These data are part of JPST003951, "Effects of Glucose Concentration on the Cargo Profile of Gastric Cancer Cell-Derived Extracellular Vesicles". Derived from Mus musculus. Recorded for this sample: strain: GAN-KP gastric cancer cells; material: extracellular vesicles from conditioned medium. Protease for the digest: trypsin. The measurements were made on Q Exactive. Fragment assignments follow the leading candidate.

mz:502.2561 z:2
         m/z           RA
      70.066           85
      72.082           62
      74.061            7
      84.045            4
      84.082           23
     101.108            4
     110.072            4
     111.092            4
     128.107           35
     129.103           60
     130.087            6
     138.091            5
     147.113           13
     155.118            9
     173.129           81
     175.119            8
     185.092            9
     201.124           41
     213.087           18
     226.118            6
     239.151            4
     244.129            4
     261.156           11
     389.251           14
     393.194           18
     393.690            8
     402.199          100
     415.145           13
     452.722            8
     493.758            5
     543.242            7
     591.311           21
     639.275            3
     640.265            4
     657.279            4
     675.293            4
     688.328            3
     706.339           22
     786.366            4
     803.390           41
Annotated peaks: y1 at 147.113; y2 at 261.156; y3 at 389.251; y5 at 591.311; y6 at 706.339; y7 at 803.390; y7++ at 402.199; y8++ at 452.722; b2 at 201.124; y1-H2O at 129.103; y1-NH3 at 130.087; y2-NH3 at 244.129; y6-H2O at 688.328; y7-NH3 at 786.366; y7-H2O++ at 393.194; y7-NH3++ at 393.690; a2 at 173.129; int. PD-CO at 185.092; int. PD at 213.087; int. PDSD at 415.145; int. PDSDK at 543.242; imm. P at 70.066; imm. V at 72.082; imm. T at 74.061; imm. K-NH3 at 84.082; imm. K at 101.108
Ranking:
1. VTPDSDKNK | 0.99
Mods: none
Elemental formula: C41H70N12O17
Theoretical neutral mass: 1002.4982 Da
Precursor error: -0.5 ppm
Cleavages seen: 7 of 8
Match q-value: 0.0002
Source protein: Filamin-B (Flnb, Q80X90)
Protein's organism: Mus musculus
Stretches of unproven order: S5-D6